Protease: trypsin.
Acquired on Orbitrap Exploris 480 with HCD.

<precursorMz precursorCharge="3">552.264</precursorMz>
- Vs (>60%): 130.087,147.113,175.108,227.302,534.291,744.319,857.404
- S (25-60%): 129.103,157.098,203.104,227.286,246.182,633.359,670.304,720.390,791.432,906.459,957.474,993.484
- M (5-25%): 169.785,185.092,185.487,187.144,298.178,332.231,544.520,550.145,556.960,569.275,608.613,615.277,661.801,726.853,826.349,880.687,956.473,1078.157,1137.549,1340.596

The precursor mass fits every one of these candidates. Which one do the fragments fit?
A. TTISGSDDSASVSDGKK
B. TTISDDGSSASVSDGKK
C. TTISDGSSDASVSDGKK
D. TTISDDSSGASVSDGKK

Which one? C, TTISDGSSDASVSDGKK. b and y ion matches: 10 for A, 11 for B, 13 for C and 11 for D.

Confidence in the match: 0.99
Labelled peaks:
- 130.087: y1-NH3
- 175.108: a2
- 534.291: y5
- 147.113: y1
- 203.104: b2
- 129.103: y1-H2O
- 720.390: y7
- 791.432: y8
- 670.304: y14²⁺
- 993.484: y10
- 633.359: y6
- 906.459: y9
- 1137.549: y12
- 185.092: b2-H2O
- 298.178: b3-H2O
- 569.275: y12²⁺
- 332.231: y3
- 726.853: y15²⁺